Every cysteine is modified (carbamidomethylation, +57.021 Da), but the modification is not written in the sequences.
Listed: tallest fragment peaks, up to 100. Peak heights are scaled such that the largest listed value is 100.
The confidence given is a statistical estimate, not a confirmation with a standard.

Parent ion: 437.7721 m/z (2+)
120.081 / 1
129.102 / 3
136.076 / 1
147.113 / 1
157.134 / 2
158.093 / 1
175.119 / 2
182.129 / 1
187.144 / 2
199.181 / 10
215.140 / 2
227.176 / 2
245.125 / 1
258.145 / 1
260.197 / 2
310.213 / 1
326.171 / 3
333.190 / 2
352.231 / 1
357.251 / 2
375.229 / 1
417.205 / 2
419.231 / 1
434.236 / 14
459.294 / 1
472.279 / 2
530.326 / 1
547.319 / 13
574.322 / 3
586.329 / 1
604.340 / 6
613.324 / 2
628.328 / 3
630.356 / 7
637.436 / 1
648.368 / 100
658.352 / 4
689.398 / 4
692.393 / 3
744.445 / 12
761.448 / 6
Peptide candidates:
1) LITLTASR (0.99)
Modifications: none
Formula: C38H71N11O12
Calculated monoisotopic mass: 873.5284 Da
Precursor mass error: +1.5 ppm
Protein match: Sterol 14-demethylase (PPAR00522_LOCUS5680, A0A7S0UU60)
Location: 176-183
Neutral mass: 873.530 Da
Residues whose order the peaks leave open: A6-S7
Peak annotations:
* 158.093 = y1-NH3
* 175.119 = y1
* 187.144 = IT-CO internal
* 199.181 = a2
* 215.140 = IT internal
* 227.176 = b2
* 245.125 = y2-NH3
* 310.213 = b3-H2O
* 333.190 = y3
* 417.205 = y4-NH3
* 434.236 = y4
* 547.319 = y5
* 630.356 = y6-H2O
* 648.368 = y6
* 761.448 = y7

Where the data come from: The specimen is from Polytomella sp. SAG 198.80. Experimental condition: strain: SAG 198.80; material: cells; medium: HAP medium with acetate (1 gC/L); time: exponential growth phase. Digest: trypsin. The mass spectrometer used for acquisition was Q Exactive HF.